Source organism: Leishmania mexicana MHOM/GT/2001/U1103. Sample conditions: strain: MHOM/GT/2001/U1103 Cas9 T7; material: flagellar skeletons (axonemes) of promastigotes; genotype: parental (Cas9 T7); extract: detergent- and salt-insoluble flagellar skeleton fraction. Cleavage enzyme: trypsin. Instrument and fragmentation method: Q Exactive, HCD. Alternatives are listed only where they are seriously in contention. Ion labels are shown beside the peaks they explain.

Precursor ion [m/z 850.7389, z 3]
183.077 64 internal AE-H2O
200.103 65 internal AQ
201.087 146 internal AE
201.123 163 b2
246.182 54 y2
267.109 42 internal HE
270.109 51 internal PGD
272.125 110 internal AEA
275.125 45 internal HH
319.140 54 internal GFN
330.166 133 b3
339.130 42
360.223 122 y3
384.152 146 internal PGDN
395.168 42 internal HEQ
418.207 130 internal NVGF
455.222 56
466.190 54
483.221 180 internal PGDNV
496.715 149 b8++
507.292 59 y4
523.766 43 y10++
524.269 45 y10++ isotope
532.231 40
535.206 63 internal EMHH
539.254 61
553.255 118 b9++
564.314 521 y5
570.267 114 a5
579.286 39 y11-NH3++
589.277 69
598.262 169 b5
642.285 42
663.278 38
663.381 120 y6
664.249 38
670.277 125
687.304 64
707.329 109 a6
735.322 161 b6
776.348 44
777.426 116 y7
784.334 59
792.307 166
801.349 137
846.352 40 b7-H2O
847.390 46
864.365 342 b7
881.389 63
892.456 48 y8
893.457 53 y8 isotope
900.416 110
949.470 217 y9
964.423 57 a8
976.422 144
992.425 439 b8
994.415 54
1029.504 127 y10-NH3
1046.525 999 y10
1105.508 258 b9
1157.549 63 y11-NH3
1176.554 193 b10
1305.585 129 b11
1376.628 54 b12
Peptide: SIEMHHEQLAEAQPGDNVGFNVK, probability 0.99
Precursor mass error: -0.8 ppm
Share of listed intensity explained: 81%
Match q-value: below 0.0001
Measured neutral mass: 2549.195 Da